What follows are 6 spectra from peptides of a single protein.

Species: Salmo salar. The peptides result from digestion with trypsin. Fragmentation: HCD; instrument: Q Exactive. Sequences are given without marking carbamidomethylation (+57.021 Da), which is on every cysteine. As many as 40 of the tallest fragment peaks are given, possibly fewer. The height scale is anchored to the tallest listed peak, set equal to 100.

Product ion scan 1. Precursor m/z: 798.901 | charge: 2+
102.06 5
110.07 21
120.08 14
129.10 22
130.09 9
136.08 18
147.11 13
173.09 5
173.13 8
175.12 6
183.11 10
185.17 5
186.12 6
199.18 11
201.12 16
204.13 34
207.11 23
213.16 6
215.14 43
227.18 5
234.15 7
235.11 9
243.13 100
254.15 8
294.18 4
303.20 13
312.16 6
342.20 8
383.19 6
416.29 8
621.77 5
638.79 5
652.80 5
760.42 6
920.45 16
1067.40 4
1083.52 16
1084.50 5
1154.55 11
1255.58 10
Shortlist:
* IEVTAYCNTELVGK, firm
Fragment ions: Imm-E (102.06), y1-18 (129.10), y1-17 (130.09), Imm-Y (136.08), y1 (147.11), TA internal (173.09), VT-28 internal (173.13), VT-18 internal (183.11), LV-28 internal (185.17), y2-18 (186.12), VT internal (201.12), y2 (204.13), AY-28 internal (207.11), LV internal (213.16), a2 (215.14), AY internal (235.11), b2 (243.13), y3 (303.20), b3 (342.20), y4 (416.29), y7 (760.42), y8 (920.45), y9 (1083.52), y10 (1154.55), y11 (1255.58)

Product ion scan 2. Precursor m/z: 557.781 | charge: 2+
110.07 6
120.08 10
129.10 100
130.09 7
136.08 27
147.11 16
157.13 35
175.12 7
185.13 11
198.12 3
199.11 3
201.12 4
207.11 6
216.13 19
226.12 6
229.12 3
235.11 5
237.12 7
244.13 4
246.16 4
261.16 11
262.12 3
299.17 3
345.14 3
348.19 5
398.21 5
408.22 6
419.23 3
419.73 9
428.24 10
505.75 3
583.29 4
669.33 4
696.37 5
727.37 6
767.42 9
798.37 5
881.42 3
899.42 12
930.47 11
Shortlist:
* SKTENFFNK, firm
Fragment ions: Imm-F (120.08), y1-18 (129.10), y1-17 (130.09), y1 (147.11), b2-18 (198.12), b2-17 (199.11), b2 (216.13), y2-17 (244.13), y2 (261.16), b3-18 (299.17), TEN internal (345.14), y3 (408.22), y8-17^2+ (505.75), y5 (669.33), y6 (798.37), y7-18 (881.42), y7 (899.42)
Apparently also in the isolation window: AIYALNAHNK/2 at m/z 557.80, with b2 (185.13), b3 (348.19), y3 (398.21), b4 (419.23), y5 (583.29), y6 (696.37), y7 (767.42), y8 (930.47)

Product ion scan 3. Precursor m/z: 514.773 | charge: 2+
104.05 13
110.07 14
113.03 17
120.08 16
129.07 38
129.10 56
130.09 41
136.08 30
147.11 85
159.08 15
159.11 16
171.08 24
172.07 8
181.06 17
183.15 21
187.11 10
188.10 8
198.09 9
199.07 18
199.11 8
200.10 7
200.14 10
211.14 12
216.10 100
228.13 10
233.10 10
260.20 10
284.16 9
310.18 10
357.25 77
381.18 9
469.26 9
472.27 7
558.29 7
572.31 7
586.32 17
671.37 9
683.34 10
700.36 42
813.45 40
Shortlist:
* TNLNNDPIK, firm
Fragment ions: y1-18 (129.10), y1-17 (130.09), y1 (147.11), PI-28 internal (183.15), a2 (188.10), b2-18 (198.09), b2-17 (199.07), NL-28 internal (200.14), PI internal (211.14), b2 (216.10), NL internal (228.13), y2 (260.20), y3 (357.25), y4 (472.27), y5 (586.32), y6-17 (683.34), y6 (700.36), y7 (813.45)

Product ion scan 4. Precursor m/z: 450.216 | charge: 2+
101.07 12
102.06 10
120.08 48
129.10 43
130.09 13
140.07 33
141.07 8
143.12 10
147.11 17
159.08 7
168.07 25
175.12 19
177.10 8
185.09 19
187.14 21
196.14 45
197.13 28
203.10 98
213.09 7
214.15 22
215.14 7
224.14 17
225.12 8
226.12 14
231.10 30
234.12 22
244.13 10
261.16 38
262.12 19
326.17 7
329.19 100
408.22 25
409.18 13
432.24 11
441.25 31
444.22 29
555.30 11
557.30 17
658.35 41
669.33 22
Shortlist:
* TENFFNK, firm
Fragment ions: Imm-E (102.06), Imm-F (120.08), y1-18 (129.10), y1-17 (130.09), y1 (147.11), a2 (203.10), b2-18 (213.09), b2 (231.10), y2-17 (244.13), y2 (261.16), y3 (408.22), NFF internal (409.18), y4 (555.30), y5 (669.33)
Apparently also in the isolation window: QLTLDGPR/2 at m/z 450.25, with y1 (175.12), y3 (329.19), y4 (444.22), y5 (557.30), y6 (658.35)

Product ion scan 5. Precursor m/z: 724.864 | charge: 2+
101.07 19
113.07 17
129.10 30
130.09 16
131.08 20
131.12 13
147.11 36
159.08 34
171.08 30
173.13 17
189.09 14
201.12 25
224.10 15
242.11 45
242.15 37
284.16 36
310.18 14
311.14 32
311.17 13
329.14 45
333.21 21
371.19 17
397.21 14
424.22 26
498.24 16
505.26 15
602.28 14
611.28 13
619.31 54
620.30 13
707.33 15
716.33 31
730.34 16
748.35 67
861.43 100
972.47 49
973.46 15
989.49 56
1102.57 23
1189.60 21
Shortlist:
* ASTSLQLENGDSVK, firm
Fragment ions: Imm-Q (101.07), y1-18 (129.10), y1-17 (130.09), a2 (131.08), y1 (147.11), b2 (159.08), ST-18 internal (171.08), SL-28 internal (173.13), ST internal (189.09), SL internal (201.12), b3-18 (242.11), LQ internal (242.15), b4-18 (329.14), y3 (333.21), QLE internal (371.19), y5 (505.26), y6-17 (602.28), y6 (619.31), y7-18 (730.34), y7 (748.35), y8 (861.43), y9-17 (972.47), y9 (989.49), y10 (1102.57), y11 (1189.60)

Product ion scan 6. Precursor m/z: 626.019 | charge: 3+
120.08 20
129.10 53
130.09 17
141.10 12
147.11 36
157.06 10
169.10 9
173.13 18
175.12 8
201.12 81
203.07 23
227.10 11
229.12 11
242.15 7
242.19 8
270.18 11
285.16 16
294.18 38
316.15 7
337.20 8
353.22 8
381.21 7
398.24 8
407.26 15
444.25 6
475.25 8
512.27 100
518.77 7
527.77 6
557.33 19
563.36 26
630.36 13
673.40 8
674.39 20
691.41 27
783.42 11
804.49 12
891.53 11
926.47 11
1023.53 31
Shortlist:
* SDIKLPETTSIQGVIFK, firm
Fragment ions: Imm-F (120.08), y1-18 (129.10), y1-17 (130.09), y1 (147.11), b2 (203.07), GVI internal (270.18), QGV internal (285.16), y2 (294.18), b3 (316.15), IQGV internal (398.24), y3 (407.26), b4 (444.25), b10-18^2+ (527.77), b5 (557.33), y5 (563.36), y6-17 (674.39), y6 (691.41), b7 (783.42), y7 (804.49), y8 (891.53)

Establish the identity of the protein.
Apolipoprotein B-100 (LOC106571178, A0A1S3M854).